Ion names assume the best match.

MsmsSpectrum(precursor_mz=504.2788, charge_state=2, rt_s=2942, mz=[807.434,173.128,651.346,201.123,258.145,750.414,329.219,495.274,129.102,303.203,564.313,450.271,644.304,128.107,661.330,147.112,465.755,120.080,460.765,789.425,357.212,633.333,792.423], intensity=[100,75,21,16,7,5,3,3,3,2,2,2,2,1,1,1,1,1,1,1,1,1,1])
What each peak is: 120.080 F immonium | 129.102 y_1-18 | 147.112 y_1 | 173.128 a_2 | 201.123 b_2 | 258.145 b_3 | 303.203 y_3 | 329.219 a_4 | 357.212 b_4 | 450.271 y_4 | 460.765 y_9^2 | 495.274 precursor-18^2 | 564.313 y_5 | 633.333 y_6-18 | 651.346 y_6 | 750.414 y_7 | 789.425 y_8-18 | 807.434 y_8
Sequence: SIGVSNFGVK [firm, 99%]
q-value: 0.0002 | Measured neutral mass: 1006.543 Da | Order not fixed by the main ion series: G8-V9

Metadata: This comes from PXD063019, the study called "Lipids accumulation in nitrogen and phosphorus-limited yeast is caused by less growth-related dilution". The study covers Yarrowia lipolytica and Rhodotorula toruloides. Sample details: strain: IFO0880; material: cells; method: label-free data-dependent acquisition, Orbitrap Fusion Lumos. Protease for the digest: trypsin. Fragmented by HCD.